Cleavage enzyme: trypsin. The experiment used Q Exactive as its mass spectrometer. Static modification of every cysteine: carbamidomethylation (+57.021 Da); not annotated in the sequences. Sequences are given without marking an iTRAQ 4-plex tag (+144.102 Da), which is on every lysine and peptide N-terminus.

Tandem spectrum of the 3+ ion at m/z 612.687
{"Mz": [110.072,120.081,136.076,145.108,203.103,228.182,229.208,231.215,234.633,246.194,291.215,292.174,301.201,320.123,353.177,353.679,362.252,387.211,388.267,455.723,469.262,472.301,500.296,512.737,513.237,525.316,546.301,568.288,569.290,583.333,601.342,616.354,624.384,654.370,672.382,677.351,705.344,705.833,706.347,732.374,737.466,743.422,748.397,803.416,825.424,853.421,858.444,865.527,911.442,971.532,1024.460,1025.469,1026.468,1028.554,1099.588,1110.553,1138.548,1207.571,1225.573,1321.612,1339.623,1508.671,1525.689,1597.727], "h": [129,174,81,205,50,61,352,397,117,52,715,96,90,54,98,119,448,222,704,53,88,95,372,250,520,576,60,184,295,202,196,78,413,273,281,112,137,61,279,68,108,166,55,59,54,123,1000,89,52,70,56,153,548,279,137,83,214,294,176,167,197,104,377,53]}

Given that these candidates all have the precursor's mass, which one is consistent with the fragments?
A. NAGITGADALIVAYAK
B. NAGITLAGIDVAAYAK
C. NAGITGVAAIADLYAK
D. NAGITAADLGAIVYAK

Answer: D
In terms of matched b and y ions, the counts are 7 for A, 6 for B, 6 for C and 15 for D.

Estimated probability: 99%
Ions assigned:
136.08: Y immonium
145.11: whole tag
291.22: y1
362.25: y2
387.21: b3
472.30: a4
500.30: b4
525.32: y3
583.33: b5-H2O
601.34: b5
624.38: y4
654.37: b6-H2O
672.38: b6
737.47: y5
743.42: b7
858.44: b8
865.53: y7
971.53: b9
1028.55: b10
1099.59: b11